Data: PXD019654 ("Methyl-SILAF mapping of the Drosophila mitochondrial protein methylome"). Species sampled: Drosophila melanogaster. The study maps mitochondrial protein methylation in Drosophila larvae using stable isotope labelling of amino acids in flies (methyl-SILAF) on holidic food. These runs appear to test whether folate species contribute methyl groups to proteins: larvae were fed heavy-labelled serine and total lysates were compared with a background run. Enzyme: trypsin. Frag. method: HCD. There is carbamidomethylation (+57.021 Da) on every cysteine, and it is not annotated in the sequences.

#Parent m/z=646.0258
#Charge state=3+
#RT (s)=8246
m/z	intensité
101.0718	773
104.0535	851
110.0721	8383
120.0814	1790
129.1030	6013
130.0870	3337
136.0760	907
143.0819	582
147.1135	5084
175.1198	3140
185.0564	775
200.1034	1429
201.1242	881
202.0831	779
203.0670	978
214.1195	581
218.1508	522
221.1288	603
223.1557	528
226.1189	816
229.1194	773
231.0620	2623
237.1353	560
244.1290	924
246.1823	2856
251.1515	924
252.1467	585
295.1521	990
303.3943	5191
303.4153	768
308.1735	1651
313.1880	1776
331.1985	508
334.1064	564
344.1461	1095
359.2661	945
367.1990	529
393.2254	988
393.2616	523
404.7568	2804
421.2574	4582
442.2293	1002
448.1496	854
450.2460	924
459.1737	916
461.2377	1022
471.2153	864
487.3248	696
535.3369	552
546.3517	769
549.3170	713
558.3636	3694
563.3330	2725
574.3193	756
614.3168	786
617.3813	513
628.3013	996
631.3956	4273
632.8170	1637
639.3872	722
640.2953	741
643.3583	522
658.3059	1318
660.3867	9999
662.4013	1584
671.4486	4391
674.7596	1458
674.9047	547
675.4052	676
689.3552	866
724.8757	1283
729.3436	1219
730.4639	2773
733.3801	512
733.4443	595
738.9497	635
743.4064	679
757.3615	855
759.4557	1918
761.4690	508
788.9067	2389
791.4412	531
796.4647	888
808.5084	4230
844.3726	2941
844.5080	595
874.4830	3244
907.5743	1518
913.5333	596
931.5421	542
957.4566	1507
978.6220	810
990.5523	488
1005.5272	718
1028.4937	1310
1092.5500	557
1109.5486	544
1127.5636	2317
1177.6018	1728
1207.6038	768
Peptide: HGLIPLVNSMDVPGIFAR [firm, 99%]
Formula: C88H142N24O23S; Theoretical neutral mass: 1935.0400 Da; Precursor mass error: +8.0 ppm; Explained intensity: 34%; Bonds covered: 12 of 17; Protein: Glutamyl-tRNA(Gln) amidotransferase subunit A, mitochondrial (GatA, Q9VE09); Measured neutral mass: 1935.056 Da
Peak assignments: 104.0535 imm(M), 110.0721 imm(H), 120.0814 imm(F), 175.1198 y1, 308.1735 b3, 334.1064 int SMD, 393.2254 y3, 393.2616 a4, 421.2574 b4, 448.1496 int NSMD, 563.3330 y5, 631.3956 b6, 643.3583 y6-NH3, 660.3867 y6, 730.4639 b7, 759.4557 y7, 844.5080 b8, 874.4830 y8, 913.5333 b9-H2O, 931.5421 b9, 1005.5272 y9, 1092.5500 y10, 1177.6018 b11
Likely also present: DDLDKAADLAVHLAQIVK [z=3] - 147.1135 y1, 231.0620 b2, 246.1823 y2, 344.1461 b3, 359.2661 y3, 459.1737 b4, 487.3248 y4, 558.3636 y5, 658.3059 b6, 671.4486 y6, 729.3436 b7, 808.5084 y7, 844.3726 b8, 907.5743 y8, 957.4566 b9, 1028.4937 b10, 1127.5636 b11